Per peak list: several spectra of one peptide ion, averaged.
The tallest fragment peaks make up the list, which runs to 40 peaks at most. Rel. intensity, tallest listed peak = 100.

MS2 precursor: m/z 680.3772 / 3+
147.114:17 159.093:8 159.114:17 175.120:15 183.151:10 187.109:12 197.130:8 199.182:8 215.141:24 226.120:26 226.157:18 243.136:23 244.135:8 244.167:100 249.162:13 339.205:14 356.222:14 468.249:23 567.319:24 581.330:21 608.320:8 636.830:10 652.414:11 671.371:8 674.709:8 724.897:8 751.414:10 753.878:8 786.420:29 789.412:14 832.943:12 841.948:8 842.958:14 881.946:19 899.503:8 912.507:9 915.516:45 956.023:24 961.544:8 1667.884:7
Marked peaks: 147.11 = y_1 | 226.16 = y_2-H2O | 244.17 = y_2 | 674.71 = parent-NH3+++ | 724.90 = b_13++ | 832.94 = b_15-H2O++ | 841.95 = b_15++ | 912.51 = y_16++ | 915.52 = b_8-H2O | 956.02 = y_17++
Top hit: KSYGDRLLIDSLSFSIPK
Match probability: 0.90
PTMs: none
Elemental formula: C93H151N23O28
Matched intensity: 37%
Bond coverage: 6 of 17

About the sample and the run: Species: Escherichia coli. The method of fragmentation was HCD.